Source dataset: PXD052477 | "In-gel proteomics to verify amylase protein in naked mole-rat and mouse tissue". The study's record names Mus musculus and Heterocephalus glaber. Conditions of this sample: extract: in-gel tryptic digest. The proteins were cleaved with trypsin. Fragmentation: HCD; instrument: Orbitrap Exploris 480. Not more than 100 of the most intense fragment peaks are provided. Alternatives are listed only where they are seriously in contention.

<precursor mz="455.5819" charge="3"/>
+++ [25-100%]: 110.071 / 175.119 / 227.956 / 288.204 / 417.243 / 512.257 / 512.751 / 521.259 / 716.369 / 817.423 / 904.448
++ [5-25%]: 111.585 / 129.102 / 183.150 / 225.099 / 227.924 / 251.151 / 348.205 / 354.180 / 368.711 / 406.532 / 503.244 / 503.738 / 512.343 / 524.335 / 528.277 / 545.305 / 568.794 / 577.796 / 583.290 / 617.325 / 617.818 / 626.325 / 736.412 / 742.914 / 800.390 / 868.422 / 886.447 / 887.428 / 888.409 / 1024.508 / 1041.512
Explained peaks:
mz,ion
110.071,Imm-H
175.119,y1
183.150,a2
225.099,internal-HS
251.151,internal-LH
288.204,y2
348.205,internal-PLH
417.243,y3
512.257,y9-H2O 2+
512.751,y9-NH3 2+
521.259,y9 2+
528.277,y4-NH3
545.305,y4
568.794,y10-H2O 2+
577.796,y10 2+
617.325,y11-H2O 2+
617.818,y11-NH3 2+
626.325,y11 2+
716.369,y6
800.390,y7-NH3
817.423,y7
886.447,y8-H2O
887.428,y8-NH3
904.448,y8
1041.512,y9
Sequence: IPLHSTGNQEIR, confident, 99%
Formula: C58H97N19O19
Theoretical neutral mass: 1363.7208 Da
Precursor mass error: +2.2 ppm
Cleavages seen: 10 of 11
From protein: Ermin (Ermn, G5BQP2)
Order not fixed by the main ion series: G7-N8